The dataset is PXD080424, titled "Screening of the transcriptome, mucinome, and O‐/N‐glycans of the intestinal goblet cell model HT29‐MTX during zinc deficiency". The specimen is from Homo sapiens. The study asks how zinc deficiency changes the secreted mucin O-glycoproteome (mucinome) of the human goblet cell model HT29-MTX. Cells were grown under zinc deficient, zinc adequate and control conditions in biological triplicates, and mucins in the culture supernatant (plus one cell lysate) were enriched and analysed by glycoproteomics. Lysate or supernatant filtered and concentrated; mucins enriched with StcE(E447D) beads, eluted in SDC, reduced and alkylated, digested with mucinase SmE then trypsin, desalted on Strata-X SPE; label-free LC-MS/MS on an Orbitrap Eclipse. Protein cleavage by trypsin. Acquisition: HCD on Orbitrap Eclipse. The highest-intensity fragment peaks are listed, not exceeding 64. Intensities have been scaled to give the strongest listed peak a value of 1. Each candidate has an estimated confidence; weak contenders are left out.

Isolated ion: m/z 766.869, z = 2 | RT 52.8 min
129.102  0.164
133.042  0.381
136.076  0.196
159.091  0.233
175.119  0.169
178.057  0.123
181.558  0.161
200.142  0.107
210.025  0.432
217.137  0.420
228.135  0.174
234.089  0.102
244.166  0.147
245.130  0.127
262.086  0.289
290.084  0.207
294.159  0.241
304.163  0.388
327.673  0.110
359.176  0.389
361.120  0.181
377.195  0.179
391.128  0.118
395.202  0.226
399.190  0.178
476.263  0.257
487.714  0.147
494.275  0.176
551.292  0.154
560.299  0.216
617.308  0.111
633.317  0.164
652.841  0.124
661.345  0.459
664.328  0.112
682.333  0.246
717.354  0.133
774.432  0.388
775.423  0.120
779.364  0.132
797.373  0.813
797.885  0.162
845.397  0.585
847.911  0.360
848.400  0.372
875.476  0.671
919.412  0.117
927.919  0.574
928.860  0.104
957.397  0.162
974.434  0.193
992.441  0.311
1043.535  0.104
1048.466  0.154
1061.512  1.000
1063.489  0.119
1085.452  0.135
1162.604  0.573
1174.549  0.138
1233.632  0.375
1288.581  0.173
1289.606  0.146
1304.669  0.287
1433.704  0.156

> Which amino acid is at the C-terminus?
Arginine, written R.

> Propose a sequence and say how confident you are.
MINLSEPDTIDER (very strong, 99%)

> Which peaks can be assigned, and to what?
y1 = 175.119, y2 = 304.163, y5 = 633.317, y7 = 845.397, y8 = 974.434, y10 = 1174.549, y11 = 1288.581, b2 = 245.130, b3 = 359.176, y8-NH3 = 957.397, a2 = 217.137
Likely also present: VGHTVGMDC[+57.0215]QEC[+57.0215]TC[+57.0215]EAATWTLTC[+57.0215]RPK, 4+, precursor 767.84. Ions: y2 = 244.166, b4 = 395.202, b6 = 551.292, y5 = 661.345, b7 = 682.333, y7 = 875.476, b10 = 1085.452, y9 = 1162.604, y10 = 1233.632, y11 = 1304.669